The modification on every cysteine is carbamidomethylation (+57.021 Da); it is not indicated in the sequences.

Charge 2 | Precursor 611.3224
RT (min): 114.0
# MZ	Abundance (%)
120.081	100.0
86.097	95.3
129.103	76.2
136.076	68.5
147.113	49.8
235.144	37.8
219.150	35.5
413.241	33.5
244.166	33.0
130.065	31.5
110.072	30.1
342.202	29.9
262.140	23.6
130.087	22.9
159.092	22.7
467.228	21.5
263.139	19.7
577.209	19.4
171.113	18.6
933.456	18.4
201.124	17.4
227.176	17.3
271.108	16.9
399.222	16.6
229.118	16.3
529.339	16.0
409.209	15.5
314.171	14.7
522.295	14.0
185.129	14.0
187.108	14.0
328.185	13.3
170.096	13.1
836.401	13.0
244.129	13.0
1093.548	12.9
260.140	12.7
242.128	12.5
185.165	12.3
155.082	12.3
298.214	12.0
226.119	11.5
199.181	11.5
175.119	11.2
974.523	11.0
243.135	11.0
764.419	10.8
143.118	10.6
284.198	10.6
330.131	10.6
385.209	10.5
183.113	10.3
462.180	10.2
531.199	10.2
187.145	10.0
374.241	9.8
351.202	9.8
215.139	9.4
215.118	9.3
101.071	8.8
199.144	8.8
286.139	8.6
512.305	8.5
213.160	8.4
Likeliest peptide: KDDVLELFDK, 99%
Theoretical neutral mass: 1220.6289 Da
Error: +1.1 ppm
Bond coverage: 7 of 9
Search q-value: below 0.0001
Protein: Insulin-degrading enzyme (CELE_F44E7.4, O16249)
Taxon: Caenorhabditis elegans
Observed mass: 1220.630 Da
Ion assignments: 86.097 = L/I immonium; 120.081 = F immonium; 129.103 = y1-H2O; 130.087 = y1-NH3; 147.113 = y1; 226.119 = b2-H2O; 244.129 = b2; 262.140 = y2; 328.185 = internal DVL; 330.131 = internal DDV; 342.202 = internal VLE; 409.209 = y3; 522.295 = y4; 764.419 = y6; 1093.548 = y9

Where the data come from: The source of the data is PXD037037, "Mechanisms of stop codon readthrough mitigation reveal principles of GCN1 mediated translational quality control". Species in the dataset: Caenorhabditis elegans and Homo sapiens. Enzyme used for proteolysis: trypsin. Acquisition: HCD on Q Exactive HF.